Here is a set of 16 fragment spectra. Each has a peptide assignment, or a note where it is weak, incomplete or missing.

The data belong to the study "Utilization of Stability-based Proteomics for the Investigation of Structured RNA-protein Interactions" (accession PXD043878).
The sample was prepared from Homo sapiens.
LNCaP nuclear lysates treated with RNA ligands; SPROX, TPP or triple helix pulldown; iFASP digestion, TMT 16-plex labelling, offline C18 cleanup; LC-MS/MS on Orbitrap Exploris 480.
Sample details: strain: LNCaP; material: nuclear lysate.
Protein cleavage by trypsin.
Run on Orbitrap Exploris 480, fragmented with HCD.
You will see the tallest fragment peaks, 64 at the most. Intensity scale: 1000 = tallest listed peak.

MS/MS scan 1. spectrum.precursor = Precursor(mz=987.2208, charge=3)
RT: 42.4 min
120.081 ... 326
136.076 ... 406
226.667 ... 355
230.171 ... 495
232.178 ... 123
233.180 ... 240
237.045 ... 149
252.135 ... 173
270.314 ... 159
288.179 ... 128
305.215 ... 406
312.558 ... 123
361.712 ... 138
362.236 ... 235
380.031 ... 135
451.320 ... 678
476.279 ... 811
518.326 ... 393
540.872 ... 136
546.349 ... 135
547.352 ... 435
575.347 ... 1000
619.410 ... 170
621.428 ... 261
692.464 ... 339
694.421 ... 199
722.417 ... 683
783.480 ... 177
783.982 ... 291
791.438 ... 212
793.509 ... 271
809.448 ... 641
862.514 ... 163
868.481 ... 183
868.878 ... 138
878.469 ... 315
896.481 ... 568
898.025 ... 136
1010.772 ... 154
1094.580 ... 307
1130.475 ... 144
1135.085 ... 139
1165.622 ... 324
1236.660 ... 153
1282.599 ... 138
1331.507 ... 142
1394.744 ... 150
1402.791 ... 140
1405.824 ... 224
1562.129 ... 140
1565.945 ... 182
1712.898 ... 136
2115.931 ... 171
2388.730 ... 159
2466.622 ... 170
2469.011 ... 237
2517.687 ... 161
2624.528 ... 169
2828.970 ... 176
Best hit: (tmtpro)-GNVFSSPTAAGTPNK(tmtpro)ETAGLK(tmtpro)
Assignment confidence: high
Identified fragments: b3 575.347; b2 476.279; b4 722.417; y1 451.320; b5 809.448; b6 896.481; a3 547.352; whole tag 305.215; y4 692.464; imm. F 120.081; b9 1165.622; b6-H2O 878.469; b8 1094.580; y9^2 M+1 783.982; y5 793.509; y3 621.428; b1 362.236; b5-H2O 791.438; a4 694.421; a6 868.481; y9 1565.945; y9^2 783.480; y11^2 862.514; b10 1236.660; y12^2 898.025

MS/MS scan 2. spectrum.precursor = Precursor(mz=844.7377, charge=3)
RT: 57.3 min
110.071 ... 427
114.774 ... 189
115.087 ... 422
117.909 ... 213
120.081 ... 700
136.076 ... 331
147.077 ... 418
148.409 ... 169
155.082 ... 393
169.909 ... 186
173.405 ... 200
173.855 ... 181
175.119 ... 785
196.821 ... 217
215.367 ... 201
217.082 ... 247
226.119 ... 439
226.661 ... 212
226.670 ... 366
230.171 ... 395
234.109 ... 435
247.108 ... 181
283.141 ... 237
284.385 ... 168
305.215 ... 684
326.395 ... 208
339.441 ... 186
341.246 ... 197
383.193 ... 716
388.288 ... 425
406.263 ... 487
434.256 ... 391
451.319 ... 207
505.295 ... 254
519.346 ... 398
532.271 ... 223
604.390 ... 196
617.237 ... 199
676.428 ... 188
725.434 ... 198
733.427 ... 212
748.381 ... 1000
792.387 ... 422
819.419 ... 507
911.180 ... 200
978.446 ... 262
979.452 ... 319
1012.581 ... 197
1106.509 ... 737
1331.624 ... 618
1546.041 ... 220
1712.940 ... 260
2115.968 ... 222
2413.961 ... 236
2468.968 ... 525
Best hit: (tmtpro)-EAQDAPGLDPQGAADC(mmts)AQGVLR
Assignment confidence: fairly high
Identified fragments: b4 748.381; y1 175.119; y11 1106.509; PGLD internal 383.193; whole tag 305.215; y13 1331.624; b5 819.419; a1 406.263; APG internal 226.119; y7 792.387; b1 434.256; y9 M+1 979.452; y9 978.446; b2 505.295; PQG internal 283.141

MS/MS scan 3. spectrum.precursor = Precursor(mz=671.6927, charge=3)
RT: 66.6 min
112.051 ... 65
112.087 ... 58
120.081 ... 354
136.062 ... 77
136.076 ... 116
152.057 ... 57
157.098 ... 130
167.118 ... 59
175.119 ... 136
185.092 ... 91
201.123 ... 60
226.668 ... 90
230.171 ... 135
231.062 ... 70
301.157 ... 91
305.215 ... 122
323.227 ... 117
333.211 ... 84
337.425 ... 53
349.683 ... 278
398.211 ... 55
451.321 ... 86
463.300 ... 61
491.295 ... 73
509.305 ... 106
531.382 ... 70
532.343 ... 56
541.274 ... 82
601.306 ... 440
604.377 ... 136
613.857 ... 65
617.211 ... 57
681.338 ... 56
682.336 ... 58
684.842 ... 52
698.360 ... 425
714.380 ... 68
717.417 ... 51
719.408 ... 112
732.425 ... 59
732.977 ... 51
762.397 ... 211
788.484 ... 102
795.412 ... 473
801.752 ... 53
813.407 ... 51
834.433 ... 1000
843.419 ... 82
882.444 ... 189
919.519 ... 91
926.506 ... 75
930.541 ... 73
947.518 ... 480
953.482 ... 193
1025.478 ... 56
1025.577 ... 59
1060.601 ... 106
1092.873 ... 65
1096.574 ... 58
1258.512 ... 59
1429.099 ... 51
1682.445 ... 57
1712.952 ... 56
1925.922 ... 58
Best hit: (tmtpro)-WLDDLLASPPPSGGGAR
Assignment confidence: high
Identified fragments: b4 834.433; b5 947.518; y9 795.412; y7 601.306; y8 698.360; y8^2 349.683; y11 953.482; y10 882.444; y1 175.119; b2 604.377; SP-CO internal 157.098; whole tag 305.215; b3 719.408; b6 1060.601; SP internal 185.092; a5 919.519; y7^2 301.157; b1 491.295; DD internal 231.062; a1 463.300; imm. R-NH3 112.087; y8-NH3 681.338; y9^2 398.211

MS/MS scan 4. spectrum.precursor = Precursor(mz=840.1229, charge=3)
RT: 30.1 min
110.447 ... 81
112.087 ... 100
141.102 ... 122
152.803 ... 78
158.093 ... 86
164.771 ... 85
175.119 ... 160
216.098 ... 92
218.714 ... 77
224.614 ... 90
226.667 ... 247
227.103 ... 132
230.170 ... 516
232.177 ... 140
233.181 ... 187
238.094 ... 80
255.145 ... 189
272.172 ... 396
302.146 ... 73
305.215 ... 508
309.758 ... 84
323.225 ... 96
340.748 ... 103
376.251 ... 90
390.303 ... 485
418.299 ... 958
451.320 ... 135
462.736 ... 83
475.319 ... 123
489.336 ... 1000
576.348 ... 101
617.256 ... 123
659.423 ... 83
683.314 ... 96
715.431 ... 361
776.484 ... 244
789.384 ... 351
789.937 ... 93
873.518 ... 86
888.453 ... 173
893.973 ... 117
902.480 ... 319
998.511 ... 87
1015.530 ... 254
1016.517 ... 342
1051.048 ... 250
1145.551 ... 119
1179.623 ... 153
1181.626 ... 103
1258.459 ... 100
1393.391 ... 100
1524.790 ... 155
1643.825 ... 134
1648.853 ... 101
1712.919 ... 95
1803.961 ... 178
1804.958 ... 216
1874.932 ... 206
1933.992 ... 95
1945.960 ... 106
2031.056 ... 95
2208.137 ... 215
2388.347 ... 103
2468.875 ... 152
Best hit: (tmtpro)-LAPEPEK(tmtpro)EQVSQSSQPR
Assignment confidence: high
Identified fragments: b2 489.336; b1 418.299; whole tag 305.215; a1 390.303; y2 272.172; b4 715.431; y7 789.384; y9 1016.517; y13^2 902.480; y15^2 1015.530; y16^2 1051.048; y13 M+1 1804.958; y2-NH3 255.145; y13 1803.961; y8 888.453; y1 175.119; PE internal 227.103; y10 1145.551; y13-NH3^2 893.973; imm. R-NH3 112.087; SQ internal 216.098; y9-H2O 998.511; y1-NH3 158.093

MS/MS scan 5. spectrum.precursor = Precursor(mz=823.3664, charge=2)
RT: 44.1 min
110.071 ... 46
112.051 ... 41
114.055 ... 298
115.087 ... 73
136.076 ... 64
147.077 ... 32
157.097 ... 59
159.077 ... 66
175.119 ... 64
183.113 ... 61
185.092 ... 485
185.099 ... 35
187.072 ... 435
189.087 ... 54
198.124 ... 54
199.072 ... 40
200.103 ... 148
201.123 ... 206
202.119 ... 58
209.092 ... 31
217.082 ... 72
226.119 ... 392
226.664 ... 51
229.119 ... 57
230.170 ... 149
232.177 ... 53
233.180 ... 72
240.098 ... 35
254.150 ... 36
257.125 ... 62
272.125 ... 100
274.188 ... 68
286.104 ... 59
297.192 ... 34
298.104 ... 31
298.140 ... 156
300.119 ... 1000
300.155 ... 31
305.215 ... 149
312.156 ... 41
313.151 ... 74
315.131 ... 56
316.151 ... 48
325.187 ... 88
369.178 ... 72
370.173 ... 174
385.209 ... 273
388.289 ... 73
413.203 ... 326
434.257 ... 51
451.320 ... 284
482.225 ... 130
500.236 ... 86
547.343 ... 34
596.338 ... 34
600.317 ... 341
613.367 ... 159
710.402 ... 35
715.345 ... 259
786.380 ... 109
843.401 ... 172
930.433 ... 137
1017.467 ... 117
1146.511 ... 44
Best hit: (ac)-AADISESSGADC(mmts)K(tmtpro)
Assignment confidence: high
Identified fragments: b3 300.119; b2 185.092; AD internal 187.072; y2 600.317; b4 413.203; b1 114.055; y1 451.320; a4 385.209; y3 715.345; IS internal 201.123; y5 843.401; DIS-H2O internal 298.140; whole tag 305.215; y6 930.433; b5-H2O 482.225; y7 1017.467; y4 786.380; a3 272.125; b5 500.236; SE internal 217.082; AD-CO internal 159.077; IS-H2O internal 183.113; a2 157.097; DI internal 229.119; SE-CO internal 189.087; DIS internal 316.151; y8 1146.511; SE-H2O internal 199.072; ADI internal 300.155

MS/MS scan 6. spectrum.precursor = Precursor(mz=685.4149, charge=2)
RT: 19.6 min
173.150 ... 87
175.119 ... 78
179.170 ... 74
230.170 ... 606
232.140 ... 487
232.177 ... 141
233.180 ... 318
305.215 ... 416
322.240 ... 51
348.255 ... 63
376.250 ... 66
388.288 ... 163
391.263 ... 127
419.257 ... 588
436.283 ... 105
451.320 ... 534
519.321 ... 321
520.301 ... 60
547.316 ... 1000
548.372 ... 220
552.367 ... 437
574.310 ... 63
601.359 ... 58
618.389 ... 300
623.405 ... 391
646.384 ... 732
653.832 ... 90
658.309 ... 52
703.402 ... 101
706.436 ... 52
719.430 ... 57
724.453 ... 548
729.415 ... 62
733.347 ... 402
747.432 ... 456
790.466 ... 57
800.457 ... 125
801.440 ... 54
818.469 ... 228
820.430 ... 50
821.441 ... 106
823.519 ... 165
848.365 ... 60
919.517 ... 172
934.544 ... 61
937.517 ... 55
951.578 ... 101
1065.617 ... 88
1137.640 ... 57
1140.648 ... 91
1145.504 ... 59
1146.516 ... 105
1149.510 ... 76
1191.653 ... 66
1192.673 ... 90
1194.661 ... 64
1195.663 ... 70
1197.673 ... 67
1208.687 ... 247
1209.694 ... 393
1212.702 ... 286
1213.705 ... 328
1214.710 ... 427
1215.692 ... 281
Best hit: (tmtpro)-NQVTATK(tmtpro)
Assignment confidence: high
Identified fragments: b2 547.316; b3 646.384; b1 419.257; y4 724.453; y1 451.320; b4 747.432; y2 552.367; whole tag 305.215; y3 623.405; a2 519.321; a3 618.389; b5 818.469; b6 919.517; y5 823.519; a1 391.263; b5-H2O 800.457; y6 951.578; b4-H2O 729.415; y6-NH3 934.544; b5-NH3 801.440; y4-H2O 706.436

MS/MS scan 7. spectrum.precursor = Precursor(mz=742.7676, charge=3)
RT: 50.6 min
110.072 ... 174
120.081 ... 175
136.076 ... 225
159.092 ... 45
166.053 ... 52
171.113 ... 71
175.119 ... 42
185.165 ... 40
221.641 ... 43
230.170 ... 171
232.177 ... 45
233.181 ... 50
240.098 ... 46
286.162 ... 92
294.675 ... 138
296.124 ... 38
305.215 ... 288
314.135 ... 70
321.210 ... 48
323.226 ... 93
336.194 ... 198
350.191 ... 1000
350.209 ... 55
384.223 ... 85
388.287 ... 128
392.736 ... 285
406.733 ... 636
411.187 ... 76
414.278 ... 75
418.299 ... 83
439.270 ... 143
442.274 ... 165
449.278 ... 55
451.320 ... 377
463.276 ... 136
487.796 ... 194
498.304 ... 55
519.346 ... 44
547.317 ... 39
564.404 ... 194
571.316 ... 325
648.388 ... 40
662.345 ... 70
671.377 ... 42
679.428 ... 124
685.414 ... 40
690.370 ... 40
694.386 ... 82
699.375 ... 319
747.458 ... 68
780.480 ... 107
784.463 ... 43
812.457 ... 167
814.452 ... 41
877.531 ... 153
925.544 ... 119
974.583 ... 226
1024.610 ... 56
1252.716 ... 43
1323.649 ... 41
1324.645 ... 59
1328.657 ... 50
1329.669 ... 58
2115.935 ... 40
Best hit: (tmtpro)-HEQILVLDPPTDLK(tmtpro)
Assignment confidence: high
Identified fragments: b3^2 350.191; b4^2 406.733; y1 451.320; b2 571.316; b3 699.375; whole tag 305.215; y6 974.583; y6^2 487.796; y2 564.404; imm. H 110.072; b4 812.457; b1 442.274; y5 877.531; y5^2 439.270; b5^2 463.276; y3 679.428; b5 925.544; y4 780.480; b2^2 286.162; DPPT internal 411.187; a1 414.278; PTD internal 314.135; b6 1024.610; b8 1252.716; b1^2 221.641; a4 784.463; a3 671.377; PTD-H2O internal 296.124

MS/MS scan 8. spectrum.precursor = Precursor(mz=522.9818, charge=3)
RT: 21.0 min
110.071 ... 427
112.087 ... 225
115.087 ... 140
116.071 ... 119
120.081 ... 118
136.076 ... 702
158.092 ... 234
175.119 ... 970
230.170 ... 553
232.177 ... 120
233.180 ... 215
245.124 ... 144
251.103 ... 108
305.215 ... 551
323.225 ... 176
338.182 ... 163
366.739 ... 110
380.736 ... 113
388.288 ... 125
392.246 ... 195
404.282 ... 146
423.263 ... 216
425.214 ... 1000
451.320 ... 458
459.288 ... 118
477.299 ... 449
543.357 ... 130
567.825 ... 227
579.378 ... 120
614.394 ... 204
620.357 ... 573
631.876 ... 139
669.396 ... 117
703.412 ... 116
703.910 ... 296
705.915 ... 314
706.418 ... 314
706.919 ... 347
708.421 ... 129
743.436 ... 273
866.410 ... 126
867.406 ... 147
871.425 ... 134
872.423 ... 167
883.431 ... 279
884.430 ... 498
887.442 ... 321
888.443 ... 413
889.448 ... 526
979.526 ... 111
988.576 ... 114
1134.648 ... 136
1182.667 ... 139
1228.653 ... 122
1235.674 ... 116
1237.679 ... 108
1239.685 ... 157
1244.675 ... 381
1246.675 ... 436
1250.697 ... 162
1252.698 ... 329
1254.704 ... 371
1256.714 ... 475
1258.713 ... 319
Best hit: (tmtpro)-VRAEVEQK(tmtpro)
Assignment confidence: fairly high
Identified fragments: whole tag 305.215; y1 451.320; b4-NH3 743.436; imm. R-NH3 112.087; b3-NH3 614.394; b1 404.282; b2-NH3 543.357; y3 708.421; y2 579.378; b6 988.576; b4^2 380.736

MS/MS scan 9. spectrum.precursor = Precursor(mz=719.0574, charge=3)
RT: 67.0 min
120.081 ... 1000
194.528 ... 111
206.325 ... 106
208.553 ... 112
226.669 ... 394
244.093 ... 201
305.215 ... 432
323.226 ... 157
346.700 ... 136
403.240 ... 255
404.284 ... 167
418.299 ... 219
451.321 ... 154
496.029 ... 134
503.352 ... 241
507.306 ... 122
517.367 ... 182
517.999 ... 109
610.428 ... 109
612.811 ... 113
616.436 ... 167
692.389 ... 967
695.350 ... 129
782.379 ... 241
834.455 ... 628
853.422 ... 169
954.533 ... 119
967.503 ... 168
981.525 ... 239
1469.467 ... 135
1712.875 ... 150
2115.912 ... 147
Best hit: (tmtpro)-TTANLAVDVIASSFGQTR
Assignment confidence: fairly high
Identified fragments: imm. F 120.081; b4 692.389; whole tag 305.215; y7 782.379; y8 853.422; y6 695.350; b2 507.306

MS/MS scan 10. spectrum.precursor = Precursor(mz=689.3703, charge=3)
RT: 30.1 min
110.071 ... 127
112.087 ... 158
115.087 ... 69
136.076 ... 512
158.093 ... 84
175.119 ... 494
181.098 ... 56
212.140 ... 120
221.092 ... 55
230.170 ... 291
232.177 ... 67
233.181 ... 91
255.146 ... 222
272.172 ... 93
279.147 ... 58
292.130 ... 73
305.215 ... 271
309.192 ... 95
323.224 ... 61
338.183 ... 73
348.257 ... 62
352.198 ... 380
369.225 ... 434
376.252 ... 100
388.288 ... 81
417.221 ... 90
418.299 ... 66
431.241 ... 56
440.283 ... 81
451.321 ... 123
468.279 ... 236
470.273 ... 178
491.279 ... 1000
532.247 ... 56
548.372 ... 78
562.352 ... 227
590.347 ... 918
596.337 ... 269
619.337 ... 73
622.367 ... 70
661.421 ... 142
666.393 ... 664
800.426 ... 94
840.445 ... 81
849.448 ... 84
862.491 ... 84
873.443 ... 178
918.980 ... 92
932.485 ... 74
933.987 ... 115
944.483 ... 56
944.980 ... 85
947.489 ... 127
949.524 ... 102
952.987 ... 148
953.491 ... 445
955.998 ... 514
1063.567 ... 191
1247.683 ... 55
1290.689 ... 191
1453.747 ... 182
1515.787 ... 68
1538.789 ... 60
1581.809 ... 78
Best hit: (tmtpro)-YQYGGLNSGRPVTPPR
Assignment confidence: high
Identified fragments: y6 666.393; imm. Y 136.076; y1 175.119; y3 369.225; y3-NH3 352.198; whole tag 305.215; b2 596.337; b1 468.279; y2-NH3 255.146; y10-NH3 1063.567; y13-NH3 1290.689; y14-NH3 1453.747; y4 470.273; b5 873.443; imm. R-NH3 112.087; y9-NH3 949.524; y2 272.172; y1-NH3 158.093; b13^2 849.448; y8-NH3 862.491; a1 440.283; b13-H2O^2 840.445; y15-NH3 1581.809; QY internal 292.130; YG internal 221.092

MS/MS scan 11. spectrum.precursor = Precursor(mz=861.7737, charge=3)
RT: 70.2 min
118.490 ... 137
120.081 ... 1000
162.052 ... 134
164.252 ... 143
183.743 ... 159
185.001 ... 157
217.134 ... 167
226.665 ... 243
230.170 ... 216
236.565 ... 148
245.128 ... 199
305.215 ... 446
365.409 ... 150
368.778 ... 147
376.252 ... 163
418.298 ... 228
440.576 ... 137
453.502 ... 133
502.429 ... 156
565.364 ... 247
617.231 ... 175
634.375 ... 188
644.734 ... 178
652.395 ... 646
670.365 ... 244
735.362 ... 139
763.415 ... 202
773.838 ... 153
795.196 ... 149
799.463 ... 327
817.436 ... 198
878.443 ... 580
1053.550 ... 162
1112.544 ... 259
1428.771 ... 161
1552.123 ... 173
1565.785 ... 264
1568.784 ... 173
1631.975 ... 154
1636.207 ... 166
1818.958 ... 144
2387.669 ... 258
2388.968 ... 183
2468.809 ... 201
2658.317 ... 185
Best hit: (tmtpro)-LTDEDFSPFGSGGGLFSGGK(tmtpro)
Assignment confidence: fairly high
Identified fragments: imm. F 120.081; y4 652.395; b5 878.443; whole tag 305.215; y5 799.463; b7 1112.544; y3 565.364; b1 418.298; b4 763.415; b3 634.375

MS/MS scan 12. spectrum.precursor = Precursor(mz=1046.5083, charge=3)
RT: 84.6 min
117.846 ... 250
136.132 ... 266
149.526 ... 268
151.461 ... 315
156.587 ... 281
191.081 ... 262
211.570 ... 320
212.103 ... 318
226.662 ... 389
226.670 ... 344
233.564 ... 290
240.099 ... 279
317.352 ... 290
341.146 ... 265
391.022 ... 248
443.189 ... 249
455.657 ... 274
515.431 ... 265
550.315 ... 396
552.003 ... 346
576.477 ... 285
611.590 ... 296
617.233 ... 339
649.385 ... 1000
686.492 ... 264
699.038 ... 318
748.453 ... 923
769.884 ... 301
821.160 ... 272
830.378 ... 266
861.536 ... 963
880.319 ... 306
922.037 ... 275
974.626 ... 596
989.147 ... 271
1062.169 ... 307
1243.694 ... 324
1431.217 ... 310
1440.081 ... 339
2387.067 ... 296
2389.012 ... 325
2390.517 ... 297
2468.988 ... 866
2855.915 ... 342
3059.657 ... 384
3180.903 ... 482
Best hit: (tmtpro)-GTSVVLIC(mmts)PQDGM(ox)EAIPNPFIQQQDA
Assignment confidence: low
Identified fragments: b4 649.385; b6 861.536; b5 748.453; b7 974.626; b3 550.315; PQD internal 341.146; y4-H2O 443.189

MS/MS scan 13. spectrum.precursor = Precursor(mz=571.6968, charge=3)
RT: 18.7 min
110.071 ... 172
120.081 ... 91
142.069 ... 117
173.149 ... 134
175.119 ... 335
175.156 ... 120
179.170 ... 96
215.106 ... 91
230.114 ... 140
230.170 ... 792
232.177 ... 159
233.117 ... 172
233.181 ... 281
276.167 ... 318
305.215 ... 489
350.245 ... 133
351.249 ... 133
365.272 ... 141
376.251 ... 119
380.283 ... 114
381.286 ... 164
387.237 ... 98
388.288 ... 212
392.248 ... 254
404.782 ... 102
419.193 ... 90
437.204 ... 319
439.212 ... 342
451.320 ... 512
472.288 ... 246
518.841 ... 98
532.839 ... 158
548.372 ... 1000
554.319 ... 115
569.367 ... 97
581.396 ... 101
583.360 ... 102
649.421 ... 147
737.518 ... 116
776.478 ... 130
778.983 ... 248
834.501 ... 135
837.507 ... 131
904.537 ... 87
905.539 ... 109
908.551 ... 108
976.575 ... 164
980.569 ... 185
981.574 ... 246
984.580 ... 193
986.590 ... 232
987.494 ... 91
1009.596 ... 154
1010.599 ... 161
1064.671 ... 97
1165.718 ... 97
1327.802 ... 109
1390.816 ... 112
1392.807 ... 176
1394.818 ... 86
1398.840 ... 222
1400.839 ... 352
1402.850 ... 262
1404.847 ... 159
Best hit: (tmtpro)-K(tmtpro)AAGGATPK(tmtpro)
Assignment confidence: high
Identified fragments: y2 548.372; y1 451.320; whole tag 305.215; y8 976.575; b6^2 532.839; y3 649.421; GAT internal 230.114; y6 834.501; b1 737.518; y7 905.539; b2^2 404.782; b7^2 583.360; b7 1165.718; b6 1064.671

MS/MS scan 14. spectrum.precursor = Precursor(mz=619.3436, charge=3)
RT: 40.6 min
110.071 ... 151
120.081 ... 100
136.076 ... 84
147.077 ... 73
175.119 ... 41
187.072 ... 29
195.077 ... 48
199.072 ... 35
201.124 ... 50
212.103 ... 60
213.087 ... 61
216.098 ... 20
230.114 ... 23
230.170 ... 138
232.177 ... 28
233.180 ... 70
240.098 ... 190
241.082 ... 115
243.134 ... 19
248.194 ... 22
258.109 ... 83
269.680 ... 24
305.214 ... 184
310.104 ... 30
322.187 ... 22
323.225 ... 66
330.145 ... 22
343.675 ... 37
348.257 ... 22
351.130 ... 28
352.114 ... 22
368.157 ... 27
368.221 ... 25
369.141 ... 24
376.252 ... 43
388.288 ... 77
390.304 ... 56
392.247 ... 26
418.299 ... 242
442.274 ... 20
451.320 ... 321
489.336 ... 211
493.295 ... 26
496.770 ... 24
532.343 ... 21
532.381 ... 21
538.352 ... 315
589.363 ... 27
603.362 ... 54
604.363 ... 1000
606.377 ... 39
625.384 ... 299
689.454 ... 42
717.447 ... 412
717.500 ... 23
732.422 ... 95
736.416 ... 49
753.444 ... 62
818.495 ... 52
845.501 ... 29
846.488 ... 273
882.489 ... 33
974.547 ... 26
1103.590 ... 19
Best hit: (tmtpro)-LADLEQEQSSK(tmtpro)
Assignment confidence: high
Identified fragments: b3 604.363; b4 717.447; y1 451.320; y2 538.352; y3 625.384; b5 846.488; b1 418.299; b2 489.336; EQ-H2O internal 240.098; whole tag 305.214; EQ internal 258.109; y4 753.444; a1 390.304; a5 818.495; y4-NH3 736.416; a4 689.454; y5 882.489; AD internal 187.072; b6 974.547; y4-H2O^2 368.221; y2^2 269.680; y6-H2O^2 496.770; EQ-CO internal 230.114; QS internal 216.098; LE internal 243.134; b7 1103.590

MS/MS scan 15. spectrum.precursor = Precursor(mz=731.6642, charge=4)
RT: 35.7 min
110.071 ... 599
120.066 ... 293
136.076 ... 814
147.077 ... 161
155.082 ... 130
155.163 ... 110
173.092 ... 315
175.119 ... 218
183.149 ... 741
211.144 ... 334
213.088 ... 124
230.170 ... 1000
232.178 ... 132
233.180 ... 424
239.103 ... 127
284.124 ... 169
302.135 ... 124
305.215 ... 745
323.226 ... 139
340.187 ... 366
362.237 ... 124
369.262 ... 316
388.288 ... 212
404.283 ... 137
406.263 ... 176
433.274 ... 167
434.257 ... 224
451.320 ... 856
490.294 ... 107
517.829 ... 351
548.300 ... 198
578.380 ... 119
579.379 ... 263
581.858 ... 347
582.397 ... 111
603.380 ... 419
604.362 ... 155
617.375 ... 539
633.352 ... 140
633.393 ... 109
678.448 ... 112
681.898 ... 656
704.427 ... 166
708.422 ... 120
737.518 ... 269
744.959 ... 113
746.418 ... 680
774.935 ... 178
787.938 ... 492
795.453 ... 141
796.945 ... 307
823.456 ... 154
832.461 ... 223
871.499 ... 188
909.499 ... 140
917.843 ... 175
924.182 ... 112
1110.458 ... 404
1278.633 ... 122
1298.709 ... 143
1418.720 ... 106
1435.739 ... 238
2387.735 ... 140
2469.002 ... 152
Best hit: (tmtpro)-K(tmtpro)C(mmts)IGK(tmtpro)PGGSLDNSEQK(tmtpro)
Assignment confidence: fairly high
Identified fragments: y1 451.320; whole tag 305.215; b1^2 369.262; b1 737.518; y2 579.379; y11 1435.739; y4 795.453; y5 909.499; y3 708.422; b5^2 744.959; y11-NH3 1418.720

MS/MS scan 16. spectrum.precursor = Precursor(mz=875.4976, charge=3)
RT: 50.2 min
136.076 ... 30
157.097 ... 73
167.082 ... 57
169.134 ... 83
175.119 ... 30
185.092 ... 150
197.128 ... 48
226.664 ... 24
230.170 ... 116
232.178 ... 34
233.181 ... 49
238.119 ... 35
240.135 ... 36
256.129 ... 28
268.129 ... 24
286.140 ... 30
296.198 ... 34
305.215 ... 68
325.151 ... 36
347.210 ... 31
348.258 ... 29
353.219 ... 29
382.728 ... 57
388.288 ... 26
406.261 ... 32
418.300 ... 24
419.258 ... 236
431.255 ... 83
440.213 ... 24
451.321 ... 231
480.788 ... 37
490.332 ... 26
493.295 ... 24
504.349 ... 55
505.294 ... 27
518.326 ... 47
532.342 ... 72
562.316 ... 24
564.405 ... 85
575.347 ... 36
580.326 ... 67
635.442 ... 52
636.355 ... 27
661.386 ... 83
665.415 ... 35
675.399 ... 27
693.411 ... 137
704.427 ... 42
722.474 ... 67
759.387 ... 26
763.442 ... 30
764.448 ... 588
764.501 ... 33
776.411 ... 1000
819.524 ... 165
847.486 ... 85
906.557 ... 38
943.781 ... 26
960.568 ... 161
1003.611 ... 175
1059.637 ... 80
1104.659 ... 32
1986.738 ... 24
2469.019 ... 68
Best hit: (tmtpro)-TSSLAPVVGTTTTTPSPSAIK(tmtpro)
Assignment confidence: high
Identified fragments: b5 764.448; y1 451.321; y7 1003.611; y5 819.524; b7 960.568; b4 693.411; y2 564.405; b8 1059.637; whole tag 305.215; b3 580.326; y4 722.474; y3 635.442; y6 906.557; PSA-H2O internal 238.119; a4 665.415; PVV internal 296.198; y8 1104.659; b1 406.261; TPS internal 286.140; PVVG internal 353.219; PSA internal 256.129; b4-H2O 675.399; b3-H2O 562.316; TPS-H2O internal 268.129; b2 493.295; PSPSA internal 440.213